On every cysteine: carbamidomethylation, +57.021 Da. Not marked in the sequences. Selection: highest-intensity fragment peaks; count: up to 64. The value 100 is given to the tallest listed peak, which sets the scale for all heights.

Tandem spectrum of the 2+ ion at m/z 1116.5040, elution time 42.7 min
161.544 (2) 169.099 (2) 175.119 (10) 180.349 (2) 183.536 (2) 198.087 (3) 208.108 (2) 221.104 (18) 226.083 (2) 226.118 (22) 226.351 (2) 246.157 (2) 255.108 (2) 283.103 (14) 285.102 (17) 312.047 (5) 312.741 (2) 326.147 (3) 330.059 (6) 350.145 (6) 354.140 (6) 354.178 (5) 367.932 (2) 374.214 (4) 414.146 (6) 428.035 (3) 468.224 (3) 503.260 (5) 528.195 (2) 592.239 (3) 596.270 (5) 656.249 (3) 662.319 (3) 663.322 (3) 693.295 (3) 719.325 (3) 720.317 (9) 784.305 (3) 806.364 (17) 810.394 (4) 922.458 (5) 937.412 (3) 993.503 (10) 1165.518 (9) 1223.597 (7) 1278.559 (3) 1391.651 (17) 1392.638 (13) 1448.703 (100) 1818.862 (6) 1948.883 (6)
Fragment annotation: [(175.119, "y1"), (221.104, "b2-CH4SO"), (226.118, "internal QP"), (285.102, "b2"), (350.145, "b3-CH4SO"), (354.178, "internal QQP"), (414.146, "b3"), (468.224, "internal NQQP"), (528.195, "b4"), (656.249, "b5"), (784.305, "b6"), (922.458, "y8"), (993.503, "y9"), (1223.597, "y11"), (1448.703, "y13"), (1818.862, "y16")]
Best hit: M(ox)HENQQPQTEAFELSAAER
Match confidence: almost certain
Elemental formula: C92H142N28O35S; Theoretical neutral mass: 2230.9913 Da; Share of listed intensity explained: 57%; Bonds covered: 9 of 18; Neutral mass: 2230.993 Da; Residues the ladder does not order: M1-H2, P7-Q8, T9-E10, F12-E18

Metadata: Proteins were proteolysed with trypsin.